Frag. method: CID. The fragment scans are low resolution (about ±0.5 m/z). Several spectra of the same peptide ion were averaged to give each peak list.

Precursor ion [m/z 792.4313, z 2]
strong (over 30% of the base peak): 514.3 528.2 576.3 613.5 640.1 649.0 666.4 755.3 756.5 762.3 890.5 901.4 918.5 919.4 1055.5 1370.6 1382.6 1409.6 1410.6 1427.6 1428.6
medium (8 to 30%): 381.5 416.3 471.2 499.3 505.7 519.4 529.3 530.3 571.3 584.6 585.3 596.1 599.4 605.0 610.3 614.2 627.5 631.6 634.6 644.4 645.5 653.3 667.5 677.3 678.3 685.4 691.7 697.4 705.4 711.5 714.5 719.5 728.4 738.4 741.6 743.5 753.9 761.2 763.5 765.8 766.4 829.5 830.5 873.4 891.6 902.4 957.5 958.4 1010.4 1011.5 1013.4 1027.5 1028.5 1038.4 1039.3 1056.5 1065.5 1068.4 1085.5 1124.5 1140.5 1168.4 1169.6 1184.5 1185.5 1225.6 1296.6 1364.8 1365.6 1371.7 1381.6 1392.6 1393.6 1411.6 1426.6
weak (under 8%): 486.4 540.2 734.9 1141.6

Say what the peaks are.
416.3 -> y4+; 666.4 -> y6+ +HI; 829.5 -> y7+ +Y; 957.5 -> y8+ +Q; 1085.5 -> y9+ +Q; 1184.5 -> y10+ +V; 1370.6 -> y11+ +W; 1427.6 -> y12+ +G; 714.5 -> y12++; 499.3 -> b4+; 755.3 -> b6+ +QQ; 918.5 -> b7+ +Y; 1055.5 -> b8+ +H; 528.2 -> b8++; 1168.4 -> b9+ +I; 1225.6 -> b10+ +G; 613.5 -> b10++; 1296.6 -> b11+ +A; 649.0 -> b11++; 1409.6 -> b12+ +L; 610.3 -> b5-NH3+; 738.4 -> b6-NH3+; 1038.4 -> b8-NH3+; 1392.6 -> b12-NH3+; 471.2 -> a4+; 667.5 -> y6+ 13C; 830.5 -> y7+ 13C; 919.4 -> b7+ 13C; 958.4 -> y8+ 13C; 1039.3 -> b8-NH3+ 13C; 1056.5 -> b8+ 13C; 1169.6 -> b9+ 13C; 1185.5 -> y10+ 13C; 1371.7 -> y11+ 13C; 1393.6 -> b12-NH3+ 13C; 1428.6 -> y12+ 13C

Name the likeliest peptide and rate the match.
RGWVQQYHIGALR - 99%

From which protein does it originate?
Uronate isomerase (uxaC, P0A8G3), residues 290 to 302.

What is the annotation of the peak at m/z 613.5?
The peak at m/z 613.5 is the ion b10++, which here means the first 10 residues (RGWVQQYHIG), charge 2+.